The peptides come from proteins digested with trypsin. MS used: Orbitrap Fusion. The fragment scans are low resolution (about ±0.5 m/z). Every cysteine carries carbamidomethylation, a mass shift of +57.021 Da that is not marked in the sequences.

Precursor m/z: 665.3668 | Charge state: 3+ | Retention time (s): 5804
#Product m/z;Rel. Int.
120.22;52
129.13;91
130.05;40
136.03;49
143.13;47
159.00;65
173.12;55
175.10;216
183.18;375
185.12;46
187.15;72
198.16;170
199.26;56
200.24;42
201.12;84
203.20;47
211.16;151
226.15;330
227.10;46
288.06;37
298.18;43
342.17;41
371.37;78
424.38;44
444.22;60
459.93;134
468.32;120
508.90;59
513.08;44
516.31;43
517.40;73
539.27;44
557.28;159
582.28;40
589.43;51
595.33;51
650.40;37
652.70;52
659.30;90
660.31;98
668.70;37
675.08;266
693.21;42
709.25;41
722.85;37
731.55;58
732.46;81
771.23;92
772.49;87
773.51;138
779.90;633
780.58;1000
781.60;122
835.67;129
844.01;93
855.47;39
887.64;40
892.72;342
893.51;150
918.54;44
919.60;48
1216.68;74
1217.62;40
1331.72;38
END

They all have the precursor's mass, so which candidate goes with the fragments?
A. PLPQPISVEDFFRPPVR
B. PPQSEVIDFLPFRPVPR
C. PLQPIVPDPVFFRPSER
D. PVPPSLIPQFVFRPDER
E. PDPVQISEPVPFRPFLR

(A)
The number of matched b and y ions is 14 for A, 5 for B, 4 for C, 4 for D and 7 for E.

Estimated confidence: 99%
Assigned peaks:
- y1, 175.10
- y3, 371.37
- y4, 468.32
- y7, 918.54
- y7 2+, 459.93
- y8 2+, 517.40
- y11 2+, 675.08
- y12 2+, 731.55
- y13 2+, 779.90
- y14 2+, 844.01
- y15 2+, 892.72
- b2, 211.16
- y11-NH3, 1331.72
- b5-NH3, 516.31
- a2, 183.18
- y14-H2O 3+ or y14-NH3 3+, 557.28
- p-H2O 3+, 659.30
- immonium F, 120.22